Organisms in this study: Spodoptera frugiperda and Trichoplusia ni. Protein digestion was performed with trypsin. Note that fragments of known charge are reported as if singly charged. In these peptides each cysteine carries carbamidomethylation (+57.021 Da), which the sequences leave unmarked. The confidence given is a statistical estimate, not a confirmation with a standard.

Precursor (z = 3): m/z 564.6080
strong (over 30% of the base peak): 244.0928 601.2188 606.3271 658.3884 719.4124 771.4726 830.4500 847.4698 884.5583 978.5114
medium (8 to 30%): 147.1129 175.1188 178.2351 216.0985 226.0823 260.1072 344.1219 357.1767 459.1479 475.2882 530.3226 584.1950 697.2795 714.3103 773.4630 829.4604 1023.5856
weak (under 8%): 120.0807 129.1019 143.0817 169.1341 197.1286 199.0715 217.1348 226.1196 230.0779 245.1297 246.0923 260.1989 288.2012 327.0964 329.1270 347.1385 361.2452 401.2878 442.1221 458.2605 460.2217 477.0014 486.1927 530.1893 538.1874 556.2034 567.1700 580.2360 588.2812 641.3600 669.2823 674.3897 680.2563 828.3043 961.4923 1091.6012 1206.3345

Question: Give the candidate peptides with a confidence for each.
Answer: AADNNDIMQLMNTIK
Match confidence: confident

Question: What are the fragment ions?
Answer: y1 at 147.1129 | y2 at 260.1989 | y3 at 361.2452 | y4 at 475.2882 | y5 at 606.3271 | y6 at 719.4124 | y7 at 847.4698 | y8 at 978.5114 | y9 at 1091.6012 | b2 at 143.0817 | b5 at 486.1927 | b6 at 601.2188 | b7 at 714.3103 | y1-H2O at 129.1019 | y4-NH3 at 458.2605 | y7-H2O at 829.4604 | y7-NH3 at 830.4500 | y8-NH3 at 961.4923 | b6-NH3 at 584.1950 | b7-NH3 at 697.2795 | NT internal at 216.0985 | IM-CO internal at 217.1348 | DN internal at 230.0779 | IM internal at 245.1297 | MN internal at 246.0923 | MQ internal at 260.1072 | MNT-H2O internal at 329.1270 | DNN internal at 344.1219 | MNT internal at 347.1385 | DNND internal at 459.1479 | LMNT internal at 460.2217

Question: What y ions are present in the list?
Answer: y1, y2, y3, y4, y5, y6, y7, y8 and y9.